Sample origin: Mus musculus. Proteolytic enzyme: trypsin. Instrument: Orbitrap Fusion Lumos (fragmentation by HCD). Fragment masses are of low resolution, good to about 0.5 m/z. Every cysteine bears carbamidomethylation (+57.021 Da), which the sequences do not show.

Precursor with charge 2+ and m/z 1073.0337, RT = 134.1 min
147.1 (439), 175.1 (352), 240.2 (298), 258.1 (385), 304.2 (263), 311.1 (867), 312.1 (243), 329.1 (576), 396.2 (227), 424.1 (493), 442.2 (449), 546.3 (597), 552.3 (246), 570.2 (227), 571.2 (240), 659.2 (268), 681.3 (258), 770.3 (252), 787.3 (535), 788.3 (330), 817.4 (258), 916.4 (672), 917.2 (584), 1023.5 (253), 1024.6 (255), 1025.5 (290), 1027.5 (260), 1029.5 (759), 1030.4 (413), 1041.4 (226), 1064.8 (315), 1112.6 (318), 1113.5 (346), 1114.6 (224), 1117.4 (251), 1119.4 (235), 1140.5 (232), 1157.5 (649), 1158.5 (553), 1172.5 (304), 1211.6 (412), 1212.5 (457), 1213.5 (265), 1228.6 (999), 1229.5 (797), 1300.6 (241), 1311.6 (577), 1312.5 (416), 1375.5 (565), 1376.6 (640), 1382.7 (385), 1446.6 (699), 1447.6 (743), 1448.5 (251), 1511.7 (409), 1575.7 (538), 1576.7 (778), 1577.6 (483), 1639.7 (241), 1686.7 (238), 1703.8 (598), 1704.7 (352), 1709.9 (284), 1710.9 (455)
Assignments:
175.1,y1 +R
304.2,y2 +E
546.3,y4 +EL
659.2,y5 +L
787.3,y6 +Q
916.4,y7 +E
1029.5,y8 +L
1157.5,y9 +Q
1228.6,y10 +A
1375.5,y11 +M(ox)
1446.6,y12 +A
1575.7,y13 +E
1703.8,y14 +Q
258.1,b2 +EQ
329.1,b3 +A
442.2,b4 +L
570.2,b5 +Q
1140.5,y9-NH3
1686.7,y14-NH3
311.1,b3-H2O
424.1,b4-H2O
552.3,b5-H2O
681.3,b6-H2O
770.3,b7 or y6-NH3
1211.6,y10-NH3 or b11-H2O
788.3,y6 iso1
1030.4,y8 iso1
1158.5,y9 iso1
1447.6,y12 iso1
1704.7,y14 iso1
Likeliest peptide: EQALQEAM(ox)AQLEQLELER [99%]
Elemental formula: C89H149N25O34S; Mass error: +5.1 ppm; Explained intensity: 54%; Bonds covered: 15 of 17; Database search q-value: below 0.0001; Source protein: Switch-associated protein 70 (Swap70, Q6A028); Residues: 493-510; Protein's organism: Mus musculus; Order taken from the database: E1-Q2, E15-L16